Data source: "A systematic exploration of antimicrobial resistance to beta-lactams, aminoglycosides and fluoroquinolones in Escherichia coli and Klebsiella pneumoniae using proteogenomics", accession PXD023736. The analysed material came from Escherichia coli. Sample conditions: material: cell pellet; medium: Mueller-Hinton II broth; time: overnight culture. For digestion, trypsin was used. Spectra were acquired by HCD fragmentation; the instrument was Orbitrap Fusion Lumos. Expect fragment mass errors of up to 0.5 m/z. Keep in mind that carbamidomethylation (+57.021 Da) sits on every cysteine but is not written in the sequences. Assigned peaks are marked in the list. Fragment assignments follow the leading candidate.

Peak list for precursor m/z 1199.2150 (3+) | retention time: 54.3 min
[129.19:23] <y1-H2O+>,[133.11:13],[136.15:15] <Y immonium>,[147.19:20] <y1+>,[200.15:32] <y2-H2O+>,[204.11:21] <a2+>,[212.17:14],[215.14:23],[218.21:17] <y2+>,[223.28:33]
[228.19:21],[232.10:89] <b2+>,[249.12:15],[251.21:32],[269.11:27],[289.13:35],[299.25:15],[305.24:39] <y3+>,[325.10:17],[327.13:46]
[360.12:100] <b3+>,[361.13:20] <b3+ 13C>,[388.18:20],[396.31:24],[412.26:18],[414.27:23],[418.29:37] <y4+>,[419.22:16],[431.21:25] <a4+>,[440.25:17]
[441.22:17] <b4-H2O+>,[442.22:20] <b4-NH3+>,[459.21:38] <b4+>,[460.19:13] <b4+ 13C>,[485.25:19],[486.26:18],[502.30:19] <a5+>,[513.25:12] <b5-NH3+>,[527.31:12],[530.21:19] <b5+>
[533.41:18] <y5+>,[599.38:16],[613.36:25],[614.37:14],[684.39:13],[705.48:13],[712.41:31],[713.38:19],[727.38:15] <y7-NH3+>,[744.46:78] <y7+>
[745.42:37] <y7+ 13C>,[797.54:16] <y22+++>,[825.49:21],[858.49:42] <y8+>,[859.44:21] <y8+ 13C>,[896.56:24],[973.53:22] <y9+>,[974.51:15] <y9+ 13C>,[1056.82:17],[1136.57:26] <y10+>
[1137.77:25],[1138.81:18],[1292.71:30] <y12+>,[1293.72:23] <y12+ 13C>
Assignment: ACQVACSEWNDIRDTVGNNIGVYDNPNDLSAK
Confidence: strong, 90%
Chemical formula: C149H231N45O55S2
Backbone bonds with an ion: 15 of 31
Protein match: Formate dehydrogenase-O iron-sulfur subunit (fdoH, P0AAJ5)
Protein positions: 44-75
Precursor neutral mass: 3594.623 Da
Order not shown by the fragments: A1-C2, C6-N10, D11-I20, G21-V22, P26-N27